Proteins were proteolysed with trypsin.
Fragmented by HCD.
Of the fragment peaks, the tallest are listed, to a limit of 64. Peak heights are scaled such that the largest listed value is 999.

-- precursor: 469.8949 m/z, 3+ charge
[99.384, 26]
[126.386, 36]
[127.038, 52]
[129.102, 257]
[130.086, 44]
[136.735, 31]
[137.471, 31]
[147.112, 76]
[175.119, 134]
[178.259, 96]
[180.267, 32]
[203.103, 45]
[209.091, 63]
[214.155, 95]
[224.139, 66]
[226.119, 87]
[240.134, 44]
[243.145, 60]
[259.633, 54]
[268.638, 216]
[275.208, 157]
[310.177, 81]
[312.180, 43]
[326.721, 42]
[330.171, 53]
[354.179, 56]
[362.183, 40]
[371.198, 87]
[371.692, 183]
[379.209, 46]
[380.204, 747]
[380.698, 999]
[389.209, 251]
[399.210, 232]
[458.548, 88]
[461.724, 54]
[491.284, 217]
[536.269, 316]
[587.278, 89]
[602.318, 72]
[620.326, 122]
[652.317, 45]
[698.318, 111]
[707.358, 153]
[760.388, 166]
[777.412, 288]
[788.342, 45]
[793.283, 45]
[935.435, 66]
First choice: NKTENNSESEKK
Match confidence: 0.99
Calculated mass: 1406.6638 Da
Precursor mass error: -0.6 ppm
Matched intensity: 23%
Cleavages seen: 8 of 11
Neutral mass: 1406.663 Da
Stretches of unproven order: N1-K2, T3-E4, S9-E10
Peak annotations:
- y_1, 147.112
- y_2, 275.208
- y_4, 491.284
- y_5, 620.326
- y_6, 707.358
- y_6^2+, 354.179
- y_8, 935.435
- b_2, 243.145
- b_5, 587.278
- b_7, 788.342
- y_1-H2O, 129.102
- y_1-NH3, 130.086
- y_5-H2O, 602.318
- b_2-NH3, 226.119